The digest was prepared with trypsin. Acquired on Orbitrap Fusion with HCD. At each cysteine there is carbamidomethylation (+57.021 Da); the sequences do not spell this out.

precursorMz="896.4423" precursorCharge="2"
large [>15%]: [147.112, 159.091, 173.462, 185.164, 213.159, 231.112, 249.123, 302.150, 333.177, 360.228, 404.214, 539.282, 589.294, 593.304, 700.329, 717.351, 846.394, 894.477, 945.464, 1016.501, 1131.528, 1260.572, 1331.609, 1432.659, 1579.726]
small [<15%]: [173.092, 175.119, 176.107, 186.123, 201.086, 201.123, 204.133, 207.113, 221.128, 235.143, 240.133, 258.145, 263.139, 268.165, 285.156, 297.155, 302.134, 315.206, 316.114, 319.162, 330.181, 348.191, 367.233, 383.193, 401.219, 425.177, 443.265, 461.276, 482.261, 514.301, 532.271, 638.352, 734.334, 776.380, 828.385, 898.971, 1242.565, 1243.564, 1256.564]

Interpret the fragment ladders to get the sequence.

Precursor m/z = 896.4423, charge = 2+, neutral mass = 1790.870 Da.

The y series goes from the C-terminus, and its starting value is water plus a proton (19.018):
y1 147.112: +128.094 = K
y ion 333.177: +186.065 = possibly W, or A + D, or E + G
y ion 404.214: +71.037 = A
y ion 532.271: +128.057 = Q
y ion 589.294: +57.023 = G
y ion 717.351: +128.057 = Q
y ion 846.394: +129.043 = E
y ion 945.464: +99.070 = V
y ion 1016.501: +71.037 = A
y ion 1131.528: +115.027 = D
y ion 1260.572: +129.044 = E
y ion 1331.609: +71.037 = A
y ion 1432.659: +101.050 = T
y ion 1579.726: +147.067 = F
From the final y ion to the full peptide (MH+): 212.15 = possibly L/I + V

b series, read from the N-terminus, starting from a proton (1.007):
b2 213.159: +212.152 = possibly L/I + V
b3 360.228: +147.069 = F
b4 461.276: +101.048 = T
b ion 776.380: +315.104 = possibly E + W

That gives [212.152 Da]FTAEDAVEQGQA[186.065 Da]K; these steps do not settle the rest.

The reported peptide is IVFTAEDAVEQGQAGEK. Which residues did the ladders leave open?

212.152 Da is IV, whose residues add up to 212.152.
186.065 Da is GE, whose residues add up to 186.064.
Calculated mass 1790.869 Da; observed 1790.870 Da.

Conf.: 99%
Annotated peaks:
185.16 → a2
213.16 → b2
846.39 → y8
1131.53 → y11
589.29 → y6
1260.57 → y12
945.46 → y9
1331.61 → y13
1016.50 → y10
404.21 → y4
1432.66 → y14
1579.73 → y15
717.35 → y7
147.11 → y1
249.12 → internal FT
333.18 → y3
700.33 → y7-NH3
231.11 → internal FT-H2O
360.23 → b3
221.13 → internal FT-CO
828.39 → y8-H2O
330.18 → internal VFT-H2O
443.27 → b4-H2O
316.11 → internal AED
173.09 → internal TA
461.28 → b4
1243.56 → y12-H2O M+1
1242.57 → y12-H2O
514.30 → b5-H2O
348.19 → internal VFT
532.27 → y5
201.09 → internal AE
302.13 → internal TAE
776.38 → b7
258.15 → y2-H2O